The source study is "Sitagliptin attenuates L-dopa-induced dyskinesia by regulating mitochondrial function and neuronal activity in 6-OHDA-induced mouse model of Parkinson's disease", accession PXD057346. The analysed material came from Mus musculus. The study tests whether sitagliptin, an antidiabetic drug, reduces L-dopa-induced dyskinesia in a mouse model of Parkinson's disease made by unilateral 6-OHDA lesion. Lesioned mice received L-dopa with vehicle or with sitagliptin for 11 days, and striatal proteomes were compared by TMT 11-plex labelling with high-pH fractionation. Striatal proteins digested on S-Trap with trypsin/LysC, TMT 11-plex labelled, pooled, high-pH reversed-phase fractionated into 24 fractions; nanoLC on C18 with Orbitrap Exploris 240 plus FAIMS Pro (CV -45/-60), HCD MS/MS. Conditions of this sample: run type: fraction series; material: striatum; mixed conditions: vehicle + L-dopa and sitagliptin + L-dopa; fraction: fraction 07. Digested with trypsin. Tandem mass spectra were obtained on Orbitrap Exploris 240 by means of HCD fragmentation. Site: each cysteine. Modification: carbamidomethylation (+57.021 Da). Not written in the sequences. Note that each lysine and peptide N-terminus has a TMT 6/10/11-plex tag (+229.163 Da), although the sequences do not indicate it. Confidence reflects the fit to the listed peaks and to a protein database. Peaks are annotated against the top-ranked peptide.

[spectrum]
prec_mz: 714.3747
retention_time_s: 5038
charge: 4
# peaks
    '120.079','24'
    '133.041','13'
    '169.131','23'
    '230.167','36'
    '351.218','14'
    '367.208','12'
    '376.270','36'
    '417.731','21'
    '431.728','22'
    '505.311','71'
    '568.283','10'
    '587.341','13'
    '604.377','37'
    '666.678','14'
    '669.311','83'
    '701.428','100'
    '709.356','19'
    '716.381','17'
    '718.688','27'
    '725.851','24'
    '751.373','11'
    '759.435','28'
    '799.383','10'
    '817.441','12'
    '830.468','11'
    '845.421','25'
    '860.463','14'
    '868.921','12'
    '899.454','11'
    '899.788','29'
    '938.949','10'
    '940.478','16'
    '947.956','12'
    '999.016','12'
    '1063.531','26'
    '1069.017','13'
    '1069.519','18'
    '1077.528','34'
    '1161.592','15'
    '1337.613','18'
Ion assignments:
- 120.079: immonium F
- 133.041: immonium C(cam)
- 230.167: tag ion
- 351.218: y4^2
- 367.208: b4^2
- 376.270: y1
- 431.728: b5^2
- 505.311: y2
- 568.283: b7^2
- 587.341: b3-NH3
- 669.311: b9^2
- 701.428: y4
- 716.381: b4-NH3
- 718.688: b16^3
- 725.851: b10^2
- 759.435: y11^2
- 799.383: b11^2
- 830.468: y5
- 845.421: b5-NH3
- 860.463: y13^2
- 868.921: b12-NH3^2
- 940.478: y14^2
- 947.956: b14-NH3^2
- 1069.017: b16-NH3^2
- 1069.519: b16-NH3^2 iso1
- 1077.528: b16^2
- 1337.613: b9
Best match: ARFEELCSDLFRGTLEPVEK [0.99]
Chemical formula: C121[13C]8H206N30[15N]2O38S; Intensity explained: 75%; Bonds covered: 11 of 19; Order not fixed by the main ion series: A1-E4, S8-D9, R12-L15, P17-V18